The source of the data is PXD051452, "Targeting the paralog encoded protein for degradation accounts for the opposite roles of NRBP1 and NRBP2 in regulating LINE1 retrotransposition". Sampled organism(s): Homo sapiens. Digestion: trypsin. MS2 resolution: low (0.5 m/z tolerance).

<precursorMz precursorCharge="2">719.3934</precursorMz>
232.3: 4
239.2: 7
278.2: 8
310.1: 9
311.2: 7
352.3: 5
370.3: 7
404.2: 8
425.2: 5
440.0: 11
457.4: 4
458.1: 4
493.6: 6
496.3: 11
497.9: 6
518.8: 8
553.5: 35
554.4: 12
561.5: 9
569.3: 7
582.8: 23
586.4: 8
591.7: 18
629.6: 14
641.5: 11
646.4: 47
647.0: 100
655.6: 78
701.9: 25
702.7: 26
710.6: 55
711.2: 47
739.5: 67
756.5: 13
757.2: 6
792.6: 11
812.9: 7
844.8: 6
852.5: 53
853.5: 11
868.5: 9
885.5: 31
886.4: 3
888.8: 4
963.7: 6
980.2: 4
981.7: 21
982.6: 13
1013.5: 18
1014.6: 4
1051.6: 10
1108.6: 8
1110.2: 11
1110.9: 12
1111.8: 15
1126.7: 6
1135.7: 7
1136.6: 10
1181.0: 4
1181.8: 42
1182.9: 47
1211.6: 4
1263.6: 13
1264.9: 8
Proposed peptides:
- KQAEEIGEKLHR, 0.99
Chemical formula: C61H104N20O20 | Error: -0.9 ppm | Intensity explained: 51% | Backbone bonds with an ion: 11 of 11 | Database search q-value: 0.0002 | Species: Homo sapiens | Precursor neutral mass: 1436.772 Da | Residues whose order the peaks leave open: none
Peak labels: 655.6: y11++, 739.5: y6, 710.6: precursor-H2O++, 852.5: y7, 1181.8: y10, 553.5: y4, 885.5: b8, 981.7: y8, 1013.5: b9, 591.7: y10++, 982.6: y8 M+1, 756.5: b7, 1263.6: b11, 1110.9: y9, 554.4: y4 M+1, 853.5: y7 M+1, 868.5: b8-NH3, 310.1: b3-H2O, 1108.6: b10-H2O, 586.4: b5, 569.3: b5-NH3, 239.2: b2-H2O, 963.7: y8-H2O, 1126.7: b10, 425.2: y3, 1014.6: b9 M+1, 457.4: b4, 886.4: b8 M+1